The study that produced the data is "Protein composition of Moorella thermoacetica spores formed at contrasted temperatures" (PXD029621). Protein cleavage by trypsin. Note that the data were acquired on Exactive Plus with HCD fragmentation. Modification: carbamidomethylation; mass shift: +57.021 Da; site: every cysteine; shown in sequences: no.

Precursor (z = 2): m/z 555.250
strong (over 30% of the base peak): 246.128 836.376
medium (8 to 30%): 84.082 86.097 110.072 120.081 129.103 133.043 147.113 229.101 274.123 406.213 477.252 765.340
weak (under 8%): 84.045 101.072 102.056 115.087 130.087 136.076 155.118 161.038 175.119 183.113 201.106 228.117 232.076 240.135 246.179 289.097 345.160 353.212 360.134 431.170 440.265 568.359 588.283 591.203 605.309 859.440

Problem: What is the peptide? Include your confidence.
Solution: {"CIACQACVK": "near certain"}

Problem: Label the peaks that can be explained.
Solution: 84.045 (imm. Q-NH3); 84.082 (imm. K-NH3); 86.097 (imm. L/I); 101.072 (imm. Q); 129.103 (y1-H2O); 130.087 (y1-NH3); 133.043 (a1); 147.113 (y1); 232.076 (AC internal); 246.128 (a2); 246.179 (y2); 274.123 (b2); 289.097 (CQ internal); 345.160 (b3); 360.134 (ACQ internal); 406.213 (y3); 431.170 (ACQA internal); 477.252 (y4); 588.283 (y5-NH3); 605.309 (y5); 765.340 (y6); 836.376 (y7)

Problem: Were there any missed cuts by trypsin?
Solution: Missed cleavages: none.

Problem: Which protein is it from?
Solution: Nitrite and sulphite reductase 4Fe-4S region (Moth_1168, Q2RJA7), residues 174 to 182 (other genes whose proteins hold it: 1).